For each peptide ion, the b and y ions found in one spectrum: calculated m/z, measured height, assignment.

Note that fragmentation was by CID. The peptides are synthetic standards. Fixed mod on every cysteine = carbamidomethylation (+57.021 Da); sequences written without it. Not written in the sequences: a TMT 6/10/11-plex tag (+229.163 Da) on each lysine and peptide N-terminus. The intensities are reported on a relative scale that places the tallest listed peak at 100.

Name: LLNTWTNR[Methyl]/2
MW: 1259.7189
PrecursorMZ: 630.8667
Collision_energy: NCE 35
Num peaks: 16
189.135 10 y(1)
295.656 2 y(4)++
303.178 4 y(2)
343.254 65 b(1)
403.201 1 y(6)++
404.225 7 y(3)
456.338 41 b(2)
570.381 39 b(3)
590.305 21 y(4)
671.429 48 b(4)
691.352 22 y(5)
805.395 64 y(6)
857.508 39 b(5)
918.479 100 y(7)
958.556 35 b(6)
1072.599 56 b(7)

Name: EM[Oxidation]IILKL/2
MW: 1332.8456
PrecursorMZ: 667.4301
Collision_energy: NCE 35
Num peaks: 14
358.268 3 y(4)++
359.213 31 b(1)
414.810 3 y(5)++
488.327 3 y(6)++
489.360 31 y(2)
506.248 19 b(2)
601.883 100 b(6)++
602.444 82 y(3)
619.332 16 b(3)
715.528 31 y(4)
732.416 21 b(4)
828.612 19 y(5)
845.500 18 b(5)
975.647 14 y(6)

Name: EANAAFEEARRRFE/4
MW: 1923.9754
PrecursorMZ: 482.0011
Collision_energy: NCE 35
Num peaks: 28
148.060 2 y(1)
278.828 18 y(6)+++
295.129 1 y(2)
304.169 2 y(4)++
382.220 4 y(5)++
413.879 28 y(9)+++
417.738 16 y(6)++
430.250 16 b(2)
437.558 47 y(10)+++
451.230 10 y(3)
461.237 43 y(11)+++
492.258 2 b(11)+++
499.252 12 y(12)+++
522.931 6 y(13)+++
544.293 92 b(3)
546.781 28 y(8)++
593.315 8 b(13)+++
607.331 5 y(4)
615.330 36 b(4)
620.315 100 y(9)++
655.834 59 y(10)++
659.833 1 b(10)++
686.367 13 b(5)
691.352 8 y(11)++
748.374 2 y(12)++
962.478 1 b(7)
1091.521 2 b(8)
1092.554 1 y(8)

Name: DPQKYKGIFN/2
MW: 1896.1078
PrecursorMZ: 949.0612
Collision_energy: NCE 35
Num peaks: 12
345.197 9 b(1)
664.411 1 y(7)++
724.447 12 b(6)++
752.958 7 b(7)++
776.966 100 y(9)++
807.493 2 y(5)
809.500 22 b(8)++
883.034 27 b(9)++
927.566 3 b(4)
970.556 2 y(6)
1090.630 2 b(5)
1552.925 8 y(9)

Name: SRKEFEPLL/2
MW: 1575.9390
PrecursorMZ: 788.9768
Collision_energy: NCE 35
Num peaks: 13
342.239 4 y(3)
471.281 1 y(4)
473.303 4 b(2)
480.306 19 b(4)++
553.840 12 b(5)++
618.350 100 y(5)
630.879 2 y(8)++
666.887 24 b(7)++
723.429 57 b(8)++
959.604 3 b(4)
1104.650 5 y(7)
1106.672 3 b(5)
1235.715 15 b(6)

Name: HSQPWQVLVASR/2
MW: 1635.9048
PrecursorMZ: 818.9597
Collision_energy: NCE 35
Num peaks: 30
262.151 3 y(2)
333.188 4 y(3)
367.229 23 b(1)
386.737 2 y(7)++
432.257 6 y(4)
454.261 15 b(2)
479.777 8 y(8)++
497.259 18 b(6)++
528.303 3 y(9)++
545.341 10 y(5)
546.793 33 b(7)++
582.320 55 b(3)
603.335 12 b(8)++
644.409 10 y(6)
652.869 8 b(9)++
679.372 3 b(4)
688.388 3 b(10)++
731.904 3 b(11)++
772.468 6 y(7)
865.452 8 b(5)
958.547 5 y(8)
993.510 14 b(6)
1055.600 100 y(9)
1092.579 9 b(7)
1183.658 17 y(10)
1205.663 9 b(8)
1270.690 54 y(11)
1304.731 8 b(9)
1375.768 4 b(10)
1462.800 6 b(11)

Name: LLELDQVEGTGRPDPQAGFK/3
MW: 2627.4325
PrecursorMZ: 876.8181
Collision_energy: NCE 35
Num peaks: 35
343.254 17 b(1)
376.276 7 y(1)
438.761 1 y(6)++
456.338 6 b(2)
523.344 4 y(2)
544.801 2 y(8)++
580.366 10 y(3)
585.381 80 b(3)
651.403 17 y(4)
698.465 100 b(4)
701.886 1 y(11)++
730.396 10 y(12)++
770.930 12 b(12)++
779.461 3 y(5)
794.918 3 y(13)++
813.492 35 b(5)
819.457 2 b(13)++
844.452 22 y(14)++
908.481 17 y(15)++
925.497 1 b(15)++
941.551 13 b(6)
965.995 4 y(16)++
989.526 3 b(16)++
991.541 1 y(7)
1022.537 8 y(17)++
1025.044 2 b(17)++
1040.619 7 b(7)
1053.555 2 b(18)++
1087.058 6 y(18)++
1088.594 5 y(8)
1127.089 2 b(19)++
1143.600 10 y(19)++
1169.661 12 b(8)
1226.683 3 b(9)
1752.933 2 b(14)

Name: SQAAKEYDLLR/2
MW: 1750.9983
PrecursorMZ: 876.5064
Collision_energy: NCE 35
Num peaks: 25
288.203 2 y(2)
317.202 4 b(1)
401.287 63 y(3)
445.261 6 b(2)
516.314 8 y(4)
537.321 3 b(6)++
583.343 1 y(7)++
587.335 6 b(4)
618.853 4 b(7)++
654.380 5 y(9)++
676.367 38 b(8)++
679.377 25 y(5)
718.409 9 y(10)++
732.909 16 b(9)++
789.451 19 b(10)++
808.420 6 y(6)
944.593 10 b(5)
1073.635 24 b(6)
1165.678 7 y(7)
1236.715 17 y(8)
1307.752 9 y(9)
1351.726 100 b(8)
1435.811 3 y(10)
1464.810 6 b(9)
1577.894 27 b(10)

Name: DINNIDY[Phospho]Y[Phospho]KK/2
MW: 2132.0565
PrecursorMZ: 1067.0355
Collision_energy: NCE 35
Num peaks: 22
345.197 15 b(1)
376.276 9 y(1)
458.281 11 b(2)
572.324 14 b(3)
686.367 15 b(4)
733.534 4 y(2)
781.377 5 y(7)++
799.451 24 b(5)
838.399 4 y(8)++
879.401 3 b(9)++
894.941 62 y(9)++
914.478 100 b(6)
976.563 3 y(3)
1157.508 4 b(7)
1219.593 50 y(4)
1334.620 9 y(5)
1400.537 2 b(8)
1447.704 9 y(6)
1561.747 10 y(7)
1675.790 7 y(8)
1757.795 6 b(9)
1788.874 18 y(9)

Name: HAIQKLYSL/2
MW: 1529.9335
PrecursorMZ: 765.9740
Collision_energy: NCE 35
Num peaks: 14
367.229 20 b(1)
438.266 20 b(2)
490.803 2 y(6)++
518.837 43 b(5)++
551.350 17 b(3)
575.379 74 b(6)++
656.911 100 b(7)++
679.409 13 b(4)
700.427 41 b(8)++
852.539 12 y(5)
980.598 21 y(6)
1036.667 1 b(5)
1093.682 20 y(7)
1164.719 33 y(8)